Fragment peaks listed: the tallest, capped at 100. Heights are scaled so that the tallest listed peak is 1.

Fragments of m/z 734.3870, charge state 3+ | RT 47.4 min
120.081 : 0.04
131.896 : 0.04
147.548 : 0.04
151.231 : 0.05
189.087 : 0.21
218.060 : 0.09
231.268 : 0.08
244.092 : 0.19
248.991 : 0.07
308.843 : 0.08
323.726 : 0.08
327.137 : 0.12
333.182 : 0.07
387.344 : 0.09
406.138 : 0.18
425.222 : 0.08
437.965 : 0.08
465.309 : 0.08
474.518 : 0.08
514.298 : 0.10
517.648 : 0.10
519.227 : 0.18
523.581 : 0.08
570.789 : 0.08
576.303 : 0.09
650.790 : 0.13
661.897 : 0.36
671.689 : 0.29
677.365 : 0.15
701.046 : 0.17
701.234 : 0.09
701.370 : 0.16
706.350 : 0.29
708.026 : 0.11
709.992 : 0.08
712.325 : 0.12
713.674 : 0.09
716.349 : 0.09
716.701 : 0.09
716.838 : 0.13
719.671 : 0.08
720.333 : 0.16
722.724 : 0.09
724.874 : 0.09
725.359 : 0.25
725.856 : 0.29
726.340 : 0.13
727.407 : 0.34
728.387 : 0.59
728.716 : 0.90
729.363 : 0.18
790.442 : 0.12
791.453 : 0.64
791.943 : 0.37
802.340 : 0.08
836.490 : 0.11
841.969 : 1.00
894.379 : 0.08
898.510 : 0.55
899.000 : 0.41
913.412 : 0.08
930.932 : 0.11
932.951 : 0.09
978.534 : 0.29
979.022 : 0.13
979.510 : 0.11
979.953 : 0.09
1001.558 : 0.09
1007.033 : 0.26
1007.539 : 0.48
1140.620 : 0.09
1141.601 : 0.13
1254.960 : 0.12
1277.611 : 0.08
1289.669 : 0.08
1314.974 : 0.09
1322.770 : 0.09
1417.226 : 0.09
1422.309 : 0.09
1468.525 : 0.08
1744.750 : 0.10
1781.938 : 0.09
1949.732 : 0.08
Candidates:
1. TSGC(cam)LTQMPILYGHPATLLK (90%)
Modifications: carbamidomethylation on C4 | Calculated mass: 2200.1384 Da | Share of listed intensity explained: 46% | Bond coverage: 8 of 19 | Neutral mass: 2200.139 Da | Order not shown by the fragments: T1-S2, P9-Y12, G13-K20
Ions assigned: 841.97: y(15)++, 728.72: precursor-NH3+++, 791.45: y(14)++, 728.39: precursor-H2O+++, 898.51: y(16)++, 1007.54: y(18)++ 13C, 661.90: y(12)++, 727.41: y(13)++, 978.53: y(17)++, 671.69: y(18)+++, 1007.03: y(18)++, 189.09: b(2), 519.23: b(5), 406.14: b(4), 836.49: y(8), 218.06: int(GC(cam)), 1322.77: y(12)

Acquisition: Experimental condition: run type: standard. The technique used to fragment the peptides was HCD. No biological sample was used; the peptides were synthesised.